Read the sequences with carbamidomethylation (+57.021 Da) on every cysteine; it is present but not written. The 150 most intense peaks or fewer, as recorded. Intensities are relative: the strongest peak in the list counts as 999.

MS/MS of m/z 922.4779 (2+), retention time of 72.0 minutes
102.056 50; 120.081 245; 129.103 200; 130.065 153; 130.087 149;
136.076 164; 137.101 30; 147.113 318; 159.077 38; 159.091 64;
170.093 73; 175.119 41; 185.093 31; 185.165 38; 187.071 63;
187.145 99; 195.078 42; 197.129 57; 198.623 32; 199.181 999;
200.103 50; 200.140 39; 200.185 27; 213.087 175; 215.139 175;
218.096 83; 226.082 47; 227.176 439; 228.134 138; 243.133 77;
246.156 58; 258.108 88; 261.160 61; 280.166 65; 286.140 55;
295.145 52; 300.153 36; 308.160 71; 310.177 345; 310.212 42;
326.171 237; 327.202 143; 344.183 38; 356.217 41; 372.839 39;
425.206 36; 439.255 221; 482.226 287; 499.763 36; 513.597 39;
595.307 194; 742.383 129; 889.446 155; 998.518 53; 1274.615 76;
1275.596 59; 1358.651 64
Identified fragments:
- 147.113: y1
- 310.177: y2
- 425.206: y3
- 482.226: y4
- 595.307: y5
- 742.383: y6
- 889.446: y7
- 1274.615: y11
- 227.176: b2
- 356.217: b3
- 129.103: y1-H2O
- 130.087: y1-NH3
- 439.255: b4-H2O
- 199.181: a2
- 159.077: internal-GE-CO
- 187.071: internal-GE
- 187.145: internal-TL-CO
- 197.129: internal-TL-H2O
- 200.103: internal-AQ
- 215.139: internal-TL
- 243.133: internal-IE
- 258.108: internal-GEA
- 261.160: internal-FL
- 286.140: internal-LGD
- 295.145: internal-FF
- 326.171: internal-IET-H2O
- 344.183: internal-IET
- 102.056: E immonium
- 120.081: F immonium
- 136.076: Y immonium
- 200.185: a2 isotope
Peptide call: IIETLGEAQFFLGDYK
ID confidence: 99%
Modified residues: none | Chemical formula: C87H130N18O26 | Monoisotopic mass: 1842.9404 Da | Precursor mass error: +0.5 ppm | Bond coverage: 10 of 15 | Stretches of unproven order: T4-L5, G6-Q9

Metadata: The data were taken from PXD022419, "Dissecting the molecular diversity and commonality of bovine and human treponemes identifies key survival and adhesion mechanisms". Sample details: material: cell pellet. Protease for the digest: trypsin. Instrument used: Q Exactive.